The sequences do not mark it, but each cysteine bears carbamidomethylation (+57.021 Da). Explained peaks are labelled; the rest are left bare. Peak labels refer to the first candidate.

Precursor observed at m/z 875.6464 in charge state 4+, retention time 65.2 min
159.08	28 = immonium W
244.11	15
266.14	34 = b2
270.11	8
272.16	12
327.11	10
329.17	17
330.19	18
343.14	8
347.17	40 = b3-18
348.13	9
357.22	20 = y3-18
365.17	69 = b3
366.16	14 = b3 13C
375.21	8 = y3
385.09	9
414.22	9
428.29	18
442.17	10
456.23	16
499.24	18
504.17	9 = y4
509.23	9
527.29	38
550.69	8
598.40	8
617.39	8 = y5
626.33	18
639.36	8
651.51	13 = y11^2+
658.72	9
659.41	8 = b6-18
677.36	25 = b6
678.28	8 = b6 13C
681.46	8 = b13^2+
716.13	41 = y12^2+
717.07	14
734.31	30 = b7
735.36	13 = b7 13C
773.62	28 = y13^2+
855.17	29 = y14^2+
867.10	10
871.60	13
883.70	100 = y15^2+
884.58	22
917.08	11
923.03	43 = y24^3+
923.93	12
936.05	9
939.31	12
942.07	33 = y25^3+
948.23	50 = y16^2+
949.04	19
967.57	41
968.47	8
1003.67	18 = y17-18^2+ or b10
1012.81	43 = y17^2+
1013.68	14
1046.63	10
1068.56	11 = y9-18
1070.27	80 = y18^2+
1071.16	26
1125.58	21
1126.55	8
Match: HQVPSQGPGDDGWDEEGYDESQRAEILEVTR (99%)
Mods: none
Formula: C147H219N43O57
Monoisotopic mass: 3498.5560 Da
Precursor mass error: +0.1 ppm
From protein: DNA polymerase V family protein (N4G62_08555, A0ABU5LQ59)
Protein positions: 4-34
Observed mass: 3498.556 Da
Termini: one end was not made by the enzyme
Residues the ladder does not order: H1-Q2, P4-Q6, P8-W13, S21-I26, V29-R31

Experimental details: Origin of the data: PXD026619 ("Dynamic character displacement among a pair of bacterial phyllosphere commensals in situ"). Species listed for the study: Rhizobium sp. Leaf68 and Sphingomonas sp. Leaf257. Proteolysis was carried out with trypsin. The instrument in this experiment was Orbitrap Fusion; ions were fragmented by HCD. Low-resolution MS/MS; allow 0.5 m/z on fragment masses.